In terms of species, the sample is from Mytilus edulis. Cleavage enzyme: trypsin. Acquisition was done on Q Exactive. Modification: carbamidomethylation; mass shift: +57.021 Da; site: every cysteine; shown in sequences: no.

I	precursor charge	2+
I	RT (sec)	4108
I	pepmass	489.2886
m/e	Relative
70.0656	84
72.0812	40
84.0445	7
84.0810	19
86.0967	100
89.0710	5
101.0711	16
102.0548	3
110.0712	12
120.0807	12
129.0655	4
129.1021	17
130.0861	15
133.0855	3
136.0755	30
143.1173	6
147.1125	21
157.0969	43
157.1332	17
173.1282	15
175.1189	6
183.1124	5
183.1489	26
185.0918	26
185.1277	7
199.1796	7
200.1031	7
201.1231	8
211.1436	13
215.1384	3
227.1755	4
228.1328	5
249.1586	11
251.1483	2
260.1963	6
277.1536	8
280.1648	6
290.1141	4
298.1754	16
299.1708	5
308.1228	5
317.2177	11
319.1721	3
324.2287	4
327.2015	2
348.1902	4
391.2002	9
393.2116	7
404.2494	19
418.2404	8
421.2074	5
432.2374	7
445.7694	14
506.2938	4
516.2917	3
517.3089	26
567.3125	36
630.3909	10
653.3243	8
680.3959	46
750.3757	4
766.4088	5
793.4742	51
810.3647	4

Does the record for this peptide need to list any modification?
The answer is no.

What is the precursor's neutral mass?
976.563 Da, where the mass equals 2 times (m/z − 1.00728).

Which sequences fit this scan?
1. SPLLYSGLK (99%)

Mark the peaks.
* 86.0967 = Imm-L/I
* 70.0656 = Imm-P
* 793.4742 = y7
* 680.3959 = y6
* 157.0969 = a2
* 567.3125 = y5
* 136.0755 = Imm-Y
* 185.0918 = b2
* 183.1489 = int PL-CO
* 147.1125 = y1
* 84.0810 = Imm-K-NH3
* 404.2494 = y4
* 129.1021 = y1-H2O
* 298.1754 = b3
* 130.0861 = y1-NH3
* 445.7694 = y8^2+
* 211.1436 = int PL
* 317.2177 = y3
* 249.1586 = int LY-CO
* 277.1536 = int LY
* 199.1796 = int LL-CO
* 260.1963 = y2
* 280.1648 = b3-H2O
* 308.1228 = int YSG
* 421.2074 = int LYSG
* 227.1755 = int LL
* 324.2287 = int PLL
* 290.1141 = int YSG-H2O

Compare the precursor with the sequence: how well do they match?
The error is +3.4 ppm relative to the theoretical m/z of 489.2869.

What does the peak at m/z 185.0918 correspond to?
mz=185.0918; ion=b2; description=the first 2 residues (SP), charge 1+

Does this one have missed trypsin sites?
No.

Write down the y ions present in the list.
y1, y2, y3, y4, y5, y6, y7 and y8.